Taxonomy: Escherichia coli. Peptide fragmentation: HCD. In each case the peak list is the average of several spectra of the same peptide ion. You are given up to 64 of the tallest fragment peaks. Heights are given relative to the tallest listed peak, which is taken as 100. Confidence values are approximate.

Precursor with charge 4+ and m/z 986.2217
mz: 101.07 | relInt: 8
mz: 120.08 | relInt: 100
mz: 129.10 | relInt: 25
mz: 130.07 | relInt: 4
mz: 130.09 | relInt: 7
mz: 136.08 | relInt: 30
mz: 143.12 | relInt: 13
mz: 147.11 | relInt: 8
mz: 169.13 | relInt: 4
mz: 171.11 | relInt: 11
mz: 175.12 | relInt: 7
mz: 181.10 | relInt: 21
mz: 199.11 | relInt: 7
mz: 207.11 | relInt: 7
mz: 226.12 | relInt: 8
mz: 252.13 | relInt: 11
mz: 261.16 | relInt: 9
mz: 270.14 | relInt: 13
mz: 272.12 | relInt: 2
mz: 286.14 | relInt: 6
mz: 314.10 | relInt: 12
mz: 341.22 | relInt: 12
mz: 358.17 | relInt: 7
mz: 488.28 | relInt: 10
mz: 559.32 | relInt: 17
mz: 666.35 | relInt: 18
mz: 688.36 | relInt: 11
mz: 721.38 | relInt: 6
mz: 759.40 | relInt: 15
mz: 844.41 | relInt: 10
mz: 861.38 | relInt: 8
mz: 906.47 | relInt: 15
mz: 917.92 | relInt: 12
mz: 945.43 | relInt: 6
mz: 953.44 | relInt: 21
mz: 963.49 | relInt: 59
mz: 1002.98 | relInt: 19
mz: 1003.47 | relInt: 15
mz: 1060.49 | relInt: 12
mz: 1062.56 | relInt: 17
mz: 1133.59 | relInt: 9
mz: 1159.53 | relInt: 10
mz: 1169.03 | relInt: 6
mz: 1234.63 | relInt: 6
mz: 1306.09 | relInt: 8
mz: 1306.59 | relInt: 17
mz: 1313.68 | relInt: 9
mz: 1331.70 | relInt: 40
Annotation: {"Q immonium": 101.07, "F immonium": 120.08, "y(1)-H2O": 129.10, "y(1)-NH3": 130.09, "int. AV-CO": 143.12, "y(1)": 147.11, "int. AV": 171.11, "int. PT-H2O": 181.10, "int. PT": 199.11, "int. QP": 226.12, "int. PTA-H2O": 252.13, "y(2)": 261.16, "int. PTA": 270.14, "int. AEA": 272.12, "int. AVD": 286.14, "b(3)": 358.17, "y(4)": 488.28, "y(5)": 559.32, "y(13)++": 666.35, "y(6)": 688.36, "y(14)-H2O++": 721.38, "y(7)": 759.40, "b(14)++": 861.38, "y(8)": 906.47, "b(15)++": 917.92, "b(16)++": 953.44, "y(9)": 963.49, "b(17)++": 1002.98, "b(17)++ isotope": 1003.47, "b(18)++": 1060.49, "y(10)": 1062.56, "y(11)": 1133.59, "b(20)-H2O++": 1159.53, "y(12)": 1234.63, "b(22)++": 1306.09, "b(22)++ isotope": 1306.59, "y(13)-H2O": 1313.68, "y(13)": 1331.70}
Putative peptide: DNKKPVNSWTC[Carbamidomethyl]EDFLAVDESFQPTAVGFAEALNNK
Posterior probability: 0.99
Next best: none
PTMs: carbamidomethylation on C11
Elemental formula: C174H261N45O58S
Calculated monoisotopic mass: 3940.8578 Da
Intensity explained: 86%
Bond coverage: 18 of 34
Species: Escherichia coli